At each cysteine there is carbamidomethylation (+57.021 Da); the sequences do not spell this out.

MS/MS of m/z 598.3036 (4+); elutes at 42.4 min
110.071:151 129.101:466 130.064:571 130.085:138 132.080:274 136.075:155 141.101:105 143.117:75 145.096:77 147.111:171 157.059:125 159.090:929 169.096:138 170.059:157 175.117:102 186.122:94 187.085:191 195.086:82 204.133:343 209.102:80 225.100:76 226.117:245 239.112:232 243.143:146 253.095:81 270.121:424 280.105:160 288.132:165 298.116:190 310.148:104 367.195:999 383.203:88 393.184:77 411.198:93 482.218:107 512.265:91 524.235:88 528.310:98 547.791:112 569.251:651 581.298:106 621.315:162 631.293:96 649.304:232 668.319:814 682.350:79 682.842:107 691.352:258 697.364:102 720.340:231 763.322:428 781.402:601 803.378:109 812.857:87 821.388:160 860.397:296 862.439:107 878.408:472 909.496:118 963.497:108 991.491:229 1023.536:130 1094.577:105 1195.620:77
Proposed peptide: EWITHATGIWTANKIVSDYGK
P(correct): 99%
Formula: C110H164N28O32; Monoisotopic mass: 2389.2066 Da; Explained intensity: 65%; Bonds covered: 13 of 20; Source protein: Carboxypeptidase A5 (CPA5, Q8WXQ8); Location: 199-219; Organism: Homo sapiens; Order taken from the database: E1-H5, A6-I9
Annotation: [(110.07, "immonium H"), (129.10, "y1-H2O+"), (130.09, "y1-NH3+"), (136.08, "immonium Y"), (147.11, "y1+"), (159.09, "immonium W"), (186.12, "y2-H2O+"), (204.13, "y2+"), (209.10, "int. HA"), (239.11, "int. TH"), (243.14, "int. NK"), (288.13, "a2+"), (298.12, "b2-H2O+"), (310.15, "int. THA"), (367.20, "y3+"), (411.20, "b3-H2O+"), (482.22, "y4+"), (547.79, "y10++"), (569.25, "y5+"), (649.30, "b5-H2O+"), (668.32, "y6+"), (682.35, "y12-H2O++"), (682.84, "y12-NH3++"), (691.35, "y12++"), (720.34, "b6-H2O+"), (781.40, "y7+"), (821.39, "b7-H2O+"), (862.44, "y16++"), (878.41, "b8-H2O+"), (909.50, "y8+"), (991.49, "b9-H2O+"), (1023.54, "y9+"), (1094.58, "y10+"), (1195.62, "y11+")]

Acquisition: Species sampled: Homo sapiens. Protein cleavage by trypsin. Acquired with HCD fragmentation.